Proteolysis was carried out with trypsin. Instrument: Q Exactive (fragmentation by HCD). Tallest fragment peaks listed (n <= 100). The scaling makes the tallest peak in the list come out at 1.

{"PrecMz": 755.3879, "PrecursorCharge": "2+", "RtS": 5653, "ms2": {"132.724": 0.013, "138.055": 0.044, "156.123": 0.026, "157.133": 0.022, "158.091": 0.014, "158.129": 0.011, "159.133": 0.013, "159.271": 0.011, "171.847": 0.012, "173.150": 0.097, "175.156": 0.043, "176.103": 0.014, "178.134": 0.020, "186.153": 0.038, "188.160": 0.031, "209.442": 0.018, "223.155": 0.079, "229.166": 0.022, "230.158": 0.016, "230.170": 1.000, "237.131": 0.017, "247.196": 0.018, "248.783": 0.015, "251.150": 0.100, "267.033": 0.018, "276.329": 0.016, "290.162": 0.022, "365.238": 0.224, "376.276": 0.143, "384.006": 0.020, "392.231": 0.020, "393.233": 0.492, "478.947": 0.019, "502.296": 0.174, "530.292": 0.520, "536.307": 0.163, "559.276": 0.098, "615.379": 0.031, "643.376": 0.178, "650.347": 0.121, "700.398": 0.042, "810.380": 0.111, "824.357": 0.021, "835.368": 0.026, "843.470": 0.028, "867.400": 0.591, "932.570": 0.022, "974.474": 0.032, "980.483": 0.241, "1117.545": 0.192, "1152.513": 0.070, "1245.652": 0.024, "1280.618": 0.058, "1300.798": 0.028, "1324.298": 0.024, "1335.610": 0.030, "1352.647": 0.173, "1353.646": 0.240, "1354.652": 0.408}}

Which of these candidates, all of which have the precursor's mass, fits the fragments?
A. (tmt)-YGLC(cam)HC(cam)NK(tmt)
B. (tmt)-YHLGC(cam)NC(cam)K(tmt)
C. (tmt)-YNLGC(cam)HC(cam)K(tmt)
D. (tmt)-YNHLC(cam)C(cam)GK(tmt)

The answer is B. How many b and y ions does each candidate match? 5 for A, 13 for B, 6 for C and 4 for D.

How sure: almost certain, 99%
Annotation:
y1 +K(tmt) 376.276
y2 +C(cam) 536.307
y3 +N 650.347
y4 +C(cam) 810.380
y5 +G 867.400
y6 +L 980.483
y7 +H 1117.545
y7^2 559.276
b1 +(tmt)-Y 393.233
b2 +H 530.292
b3 +L 643.376
b4 +G 700.398
b6 +C(cam)N 974.474
a1 365.238
a2 502.296
a3 615.379
internal-HL-28 223.155
internal-HL 251.150
cleaved tag 230.170